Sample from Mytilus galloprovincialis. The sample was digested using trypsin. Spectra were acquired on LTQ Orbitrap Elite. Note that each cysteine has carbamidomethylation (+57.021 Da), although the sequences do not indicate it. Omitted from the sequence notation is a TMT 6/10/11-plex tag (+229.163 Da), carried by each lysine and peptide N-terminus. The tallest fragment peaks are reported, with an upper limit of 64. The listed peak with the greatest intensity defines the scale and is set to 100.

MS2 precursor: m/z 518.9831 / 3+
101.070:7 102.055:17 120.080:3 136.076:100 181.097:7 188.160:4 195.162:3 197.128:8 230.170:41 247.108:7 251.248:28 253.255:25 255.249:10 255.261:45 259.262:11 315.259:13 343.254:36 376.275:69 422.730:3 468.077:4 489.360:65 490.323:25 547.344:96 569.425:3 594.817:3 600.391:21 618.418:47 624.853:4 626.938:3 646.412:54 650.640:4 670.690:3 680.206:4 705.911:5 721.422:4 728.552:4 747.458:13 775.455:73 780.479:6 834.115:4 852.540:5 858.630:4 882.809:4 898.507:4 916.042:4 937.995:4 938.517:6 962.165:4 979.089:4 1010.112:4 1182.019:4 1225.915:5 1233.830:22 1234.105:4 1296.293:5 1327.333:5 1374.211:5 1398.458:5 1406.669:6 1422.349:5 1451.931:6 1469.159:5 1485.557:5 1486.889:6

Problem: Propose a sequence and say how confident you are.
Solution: IFGVEYQIK (confidence 99%)

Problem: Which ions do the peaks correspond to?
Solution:
- 101.070: imm(Q)
- 102.055: imm(E)
- 120.080: imm(F)
- 136.076: imm(Y)
- 230.170: whole tag
- 315.259: a1
- 343.254: b1
- 376.275: y1
- 489.360: y2
- 490.323: b2
- 547.344: b3
- 600.391: y3-NH3
- 618.418: a4
- 646.412: b4
- 747.458: a5
- 775.455: b5
- 780.479: y4
- 938.517: b6

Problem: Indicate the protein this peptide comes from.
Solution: Short-chain collagen C4-like (MGAL_10B013661, A0A8B6FC70), residues 129 to 137; number of other genes with the same peptide: 1.

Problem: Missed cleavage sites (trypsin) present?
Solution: The peptide contains none.